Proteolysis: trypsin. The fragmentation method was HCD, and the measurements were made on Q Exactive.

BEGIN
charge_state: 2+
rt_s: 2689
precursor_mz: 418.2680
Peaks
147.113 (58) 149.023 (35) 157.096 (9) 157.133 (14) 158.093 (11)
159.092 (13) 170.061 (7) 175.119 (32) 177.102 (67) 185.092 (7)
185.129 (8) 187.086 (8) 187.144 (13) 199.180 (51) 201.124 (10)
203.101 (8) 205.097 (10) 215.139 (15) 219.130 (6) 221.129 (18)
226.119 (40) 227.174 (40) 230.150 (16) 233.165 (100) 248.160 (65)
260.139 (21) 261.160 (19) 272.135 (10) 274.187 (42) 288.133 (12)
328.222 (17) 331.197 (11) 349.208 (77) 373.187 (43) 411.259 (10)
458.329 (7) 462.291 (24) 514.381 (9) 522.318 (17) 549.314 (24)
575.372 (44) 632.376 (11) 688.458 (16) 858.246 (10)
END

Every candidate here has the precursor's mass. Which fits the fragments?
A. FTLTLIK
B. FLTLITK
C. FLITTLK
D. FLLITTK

The answer is D, FLLITTK. Compare the matched b and y ions: 2 for A, 5 for B, 5 for C and 7 for D.

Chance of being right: 99%
Assignments: 147.113 -> y1; 230.150 -> y2-H2O; 233.165 -> a2; 248.160 -> y2; 261.160 -> b2; 328.222 -> int(LIT); 331.197 -> y3-H2O; 349.208 -> y3; 462.291 -> y4; 575.372 -> y5; 688.458 -> y6